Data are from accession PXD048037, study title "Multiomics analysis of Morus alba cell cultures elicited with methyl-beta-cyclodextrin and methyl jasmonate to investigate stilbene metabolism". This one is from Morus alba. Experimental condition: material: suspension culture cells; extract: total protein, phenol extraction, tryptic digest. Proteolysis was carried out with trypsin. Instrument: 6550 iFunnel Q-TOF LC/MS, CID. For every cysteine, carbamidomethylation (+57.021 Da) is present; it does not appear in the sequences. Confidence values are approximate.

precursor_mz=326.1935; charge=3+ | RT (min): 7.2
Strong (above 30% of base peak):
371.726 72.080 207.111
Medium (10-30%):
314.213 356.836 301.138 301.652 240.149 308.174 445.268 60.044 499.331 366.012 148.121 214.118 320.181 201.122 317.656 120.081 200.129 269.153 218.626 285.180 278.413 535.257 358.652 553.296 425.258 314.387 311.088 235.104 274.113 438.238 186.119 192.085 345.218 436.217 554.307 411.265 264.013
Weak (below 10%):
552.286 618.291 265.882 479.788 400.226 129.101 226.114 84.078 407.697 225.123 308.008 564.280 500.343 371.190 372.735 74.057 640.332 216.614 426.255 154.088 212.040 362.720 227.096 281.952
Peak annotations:
mz,ion
60.044,a1
72.080,Imm-V
84.078,Imm-K-NH3
120.081,Imm-F
207.111,a2
235.104,b2
314.213,y5(2+)
320.181,p-H2O(3+)
362.720,y6-H2O(2+)
371.726,y6(2+)
445.268,y7(2+)
499.331,y4
Ranked matches:
1) SFDKPVKR [85%]
Chemical formula: C44H73N13O12 | Calculated monoisotopic mass: 975.5502 Da | Error: +8.7 ppm | Share of listed intensity explained: 34% | Bonds covered: 4 of 7 | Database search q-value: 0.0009 | Protein match: procollagen-proline 4-dioxygenase (L484_010487, W9RBH2) | Location: 273-280 | Residues whose order the peaks leave open: P5-R8